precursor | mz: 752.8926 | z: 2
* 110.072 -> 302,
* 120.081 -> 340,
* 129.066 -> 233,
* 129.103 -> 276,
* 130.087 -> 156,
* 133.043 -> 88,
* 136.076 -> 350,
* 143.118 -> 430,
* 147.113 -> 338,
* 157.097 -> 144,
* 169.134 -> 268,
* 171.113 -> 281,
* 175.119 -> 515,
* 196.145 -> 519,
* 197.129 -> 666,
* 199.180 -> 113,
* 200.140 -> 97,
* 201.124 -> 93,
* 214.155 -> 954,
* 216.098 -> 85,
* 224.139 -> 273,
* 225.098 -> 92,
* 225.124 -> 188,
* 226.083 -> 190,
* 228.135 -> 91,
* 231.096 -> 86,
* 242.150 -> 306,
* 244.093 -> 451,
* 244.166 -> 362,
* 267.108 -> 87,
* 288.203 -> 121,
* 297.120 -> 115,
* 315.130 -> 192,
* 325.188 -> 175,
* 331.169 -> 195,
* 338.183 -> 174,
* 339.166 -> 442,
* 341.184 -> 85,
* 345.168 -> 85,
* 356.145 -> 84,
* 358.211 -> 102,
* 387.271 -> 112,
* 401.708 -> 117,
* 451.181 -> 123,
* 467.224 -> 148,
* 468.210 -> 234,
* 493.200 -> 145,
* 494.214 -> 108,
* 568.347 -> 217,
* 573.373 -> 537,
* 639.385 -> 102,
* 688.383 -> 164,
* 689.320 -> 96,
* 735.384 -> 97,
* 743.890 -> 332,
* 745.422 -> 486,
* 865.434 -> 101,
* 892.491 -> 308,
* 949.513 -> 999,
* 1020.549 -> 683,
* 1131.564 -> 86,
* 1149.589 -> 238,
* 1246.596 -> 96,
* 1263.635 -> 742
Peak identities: y1+ at 175.119 | y2+ at 288.203 | y3+ at 387.271 | y5+ at 573.373 | y7+ at 745.422 | y8+ at 892.491 | y9+ at 949.513 | y10+ at 1020.549 | y11+ at 1149.589 | y12+ at 1263.635 | b2+ at 242.150 | b2-H2O+ at 224.139 | b2-NH3+ at 225.124 | b3-H2O+ at 338.183 | b3-NH3+ at 339.166 | b4-H2O+ at 467.224 | b4-NH3+ at 468.210 | a2+ at 214.155 | prec-H2O++ at 743.890 | internal-AG at 129.066 | internal-IN-CO at 200.140 | internal-NE-CO at 216.098 | internal-NE-H2O at 226.083 | internal-IN at 228.135 | internal-NE at 244.093 | internal-NEA-H2O at 297.120 | internal-NEA at 315.130 | Imm-F at 120.081
Likeliest peptide: QINEAGFGDSVVLR
Certainty: secure, 99%
Modifications: none | Elemental formula: C65H105N19O22 | Precursor error: +1.7 ppm | Protein: Neuronal immunoglobulin domain-containing protein rig-3 (rig-3, Q18806) | Protein's organism: Caenorhabditis elegans | Residues the ladder does not order: Q1-I2, G8-D9, S10-V11

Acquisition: The study's record names Caenorhabditis elegans and Homo sapiens. Protease for the digest: trypsin. The instrument in this experiment was Q Exactive HF; ions were fragmented by HCD.